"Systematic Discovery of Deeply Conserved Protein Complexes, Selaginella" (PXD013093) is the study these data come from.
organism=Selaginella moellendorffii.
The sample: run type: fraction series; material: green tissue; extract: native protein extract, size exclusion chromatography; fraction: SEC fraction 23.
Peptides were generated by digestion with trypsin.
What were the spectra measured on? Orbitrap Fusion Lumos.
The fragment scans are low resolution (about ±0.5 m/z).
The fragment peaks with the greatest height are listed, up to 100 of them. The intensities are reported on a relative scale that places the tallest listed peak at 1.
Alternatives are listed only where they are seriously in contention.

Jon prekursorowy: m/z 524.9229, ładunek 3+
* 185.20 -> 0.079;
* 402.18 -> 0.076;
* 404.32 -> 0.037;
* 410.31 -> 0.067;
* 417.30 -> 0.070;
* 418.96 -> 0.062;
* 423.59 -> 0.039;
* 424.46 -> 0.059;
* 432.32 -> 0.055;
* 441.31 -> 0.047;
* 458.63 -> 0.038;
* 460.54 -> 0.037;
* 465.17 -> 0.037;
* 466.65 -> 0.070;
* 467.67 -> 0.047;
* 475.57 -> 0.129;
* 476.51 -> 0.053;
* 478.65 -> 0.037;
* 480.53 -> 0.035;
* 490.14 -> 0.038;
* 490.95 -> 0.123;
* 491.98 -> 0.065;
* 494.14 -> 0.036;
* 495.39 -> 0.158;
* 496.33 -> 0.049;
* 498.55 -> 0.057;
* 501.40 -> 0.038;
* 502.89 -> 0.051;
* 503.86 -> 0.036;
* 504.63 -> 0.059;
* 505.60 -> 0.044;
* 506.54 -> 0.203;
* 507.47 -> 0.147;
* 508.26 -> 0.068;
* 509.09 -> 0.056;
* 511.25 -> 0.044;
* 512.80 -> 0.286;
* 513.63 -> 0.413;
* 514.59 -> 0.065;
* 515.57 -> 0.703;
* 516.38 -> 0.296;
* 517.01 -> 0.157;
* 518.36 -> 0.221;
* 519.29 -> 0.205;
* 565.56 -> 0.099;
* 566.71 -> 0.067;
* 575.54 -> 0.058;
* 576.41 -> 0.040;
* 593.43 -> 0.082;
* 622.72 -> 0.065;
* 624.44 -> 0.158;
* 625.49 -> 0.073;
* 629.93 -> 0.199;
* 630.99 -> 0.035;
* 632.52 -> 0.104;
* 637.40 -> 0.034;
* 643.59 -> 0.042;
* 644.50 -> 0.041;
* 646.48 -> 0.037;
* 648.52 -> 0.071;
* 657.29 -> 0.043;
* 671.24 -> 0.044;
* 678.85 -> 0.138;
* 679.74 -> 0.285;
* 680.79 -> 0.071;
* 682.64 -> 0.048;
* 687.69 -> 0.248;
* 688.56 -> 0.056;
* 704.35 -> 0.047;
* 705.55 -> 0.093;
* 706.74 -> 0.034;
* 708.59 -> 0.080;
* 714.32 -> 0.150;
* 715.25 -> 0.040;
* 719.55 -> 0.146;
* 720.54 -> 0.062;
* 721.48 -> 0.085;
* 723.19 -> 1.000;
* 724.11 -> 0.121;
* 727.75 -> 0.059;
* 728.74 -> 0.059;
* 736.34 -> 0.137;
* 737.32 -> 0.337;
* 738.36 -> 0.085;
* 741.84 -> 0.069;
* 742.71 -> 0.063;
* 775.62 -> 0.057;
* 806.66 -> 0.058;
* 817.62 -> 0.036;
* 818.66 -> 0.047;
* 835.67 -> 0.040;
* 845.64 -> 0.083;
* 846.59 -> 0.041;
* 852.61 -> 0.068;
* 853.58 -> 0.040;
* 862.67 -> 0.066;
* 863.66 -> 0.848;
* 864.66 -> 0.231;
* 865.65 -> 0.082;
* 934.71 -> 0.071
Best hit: KADYDKDLEAYNK
Estimated probability: 0.99
Modified residues: none | Formula: C69H105N17O25 | Monoisotopic mass: 1571.7468 Da | Bond coverage: 9 of 12 | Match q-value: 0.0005
Fragment assignments: y12(2+) at 723.19 | y6 at 737.32 | y11(2+) at 687.69 | y10(2+) at 629.93 | y5 at 624.44 | y4 at 495.39 | b8(2+) at 475.57 | y8(2+) at 490.95 | y6 isotope at 738.36 | b6 at 721.48 | b5 at 593.43 | y5 isotope at 625.49 | y7 at 852.61 | y3 at 424.46 | y4 isotope at 496.33 | y7 isotope at 853.58